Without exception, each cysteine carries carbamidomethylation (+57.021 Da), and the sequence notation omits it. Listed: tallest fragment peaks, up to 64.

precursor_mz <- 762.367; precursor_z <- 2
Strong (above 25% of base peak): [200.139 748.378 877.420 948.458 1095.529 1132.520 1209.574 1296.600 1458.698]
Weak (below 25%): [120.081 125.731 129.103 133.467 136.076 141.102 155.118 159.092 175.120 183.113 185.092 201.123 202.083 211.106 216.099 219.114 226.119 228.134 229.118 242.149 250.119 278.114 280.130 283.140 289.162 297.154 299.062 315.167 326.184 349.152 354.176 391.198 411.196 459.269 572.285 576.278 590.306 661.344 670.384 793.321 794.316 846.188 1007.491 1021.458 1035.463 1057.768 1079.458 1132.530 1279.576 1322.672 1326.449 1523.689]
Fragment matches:
immonium F: 120.081
y1: 175.120
LS-H2O internal: 183.113
a2: 200.139
LS internal: 201.123
SN internal: 202.083
b2-NH3: 211.106
FA internal: 219.114
b2: 228.134
y2: 289.162
b3-H2O: 297.154
b3: 315.167
SNF internal: 349.152
b4-H2O: 411.196
y4: 459.269
b5: 576.278
y5: 590.306
y6: 661.344
y7: 748.378
y8: 877.420
y9: 948.458
y10: 1095.529
y11: 1209.574
y12-NH3: 1279.576
y12: 1296.600
Peptide candidates:
- NLSNFAESAMAVNR - 0.99
Modifications: none
Calculated mass: 1522.7198 Da
Bonds covered: 11 of 13
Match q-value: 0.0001
Order not fixed by the main ion series: N1-L2, A11-V12

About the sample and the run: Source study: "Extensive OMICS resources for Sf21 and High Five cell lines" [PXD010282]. Species in the dataset: Spodoptera frugiperda and Trichoplusia ni. Sample conditions: strain: High Five; material: cells; extract: tryptic peptides, high pH reversed-phase prefractionated; method: MaxQuant Andromeda peak list, HCD FTMS. Protein cleavage by trypsin. Charge deconvolution was applied to those fragments whose charge was readable.